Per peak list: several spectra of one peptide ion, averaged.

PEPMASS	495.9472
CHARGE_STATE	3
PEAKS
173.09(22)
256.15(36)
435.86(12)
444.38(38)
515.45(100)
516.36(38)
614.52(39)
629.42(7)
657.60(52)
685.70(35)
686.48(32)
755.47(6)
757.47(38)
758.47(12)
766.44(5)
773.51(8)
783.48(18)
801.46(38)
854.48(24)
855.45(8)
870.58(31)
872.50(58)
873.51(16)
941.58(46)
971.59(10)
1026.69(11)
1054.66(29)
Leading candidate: DGLTREEAVALALK, probability 90%
Mods: none; Calculated mass: 1484.8199 Da; Backbone bonds with an ion: 5 of 13; Stretches of unproven order: D1-G2, L3-E7, L11-K14
Ion assignments:
173.09 → b2
444.38 → y4
515.45 → y5
516.36 → y5 iso1
614.52 → y6
657.60 → y12^2
685.70 → y13^2 or y7
783.48 → b7-H2O
801.46 → b7
854.48 → b8-H2O
855.45 → b8-H2O iso1
872.50 → b8
873.51 → b8 iso1
971.59 → b9

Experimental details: Derived from Zea mays. Precursors were fragmented using HCD. Fragments were measured at unit resolution, so match them within 0.5 m/z.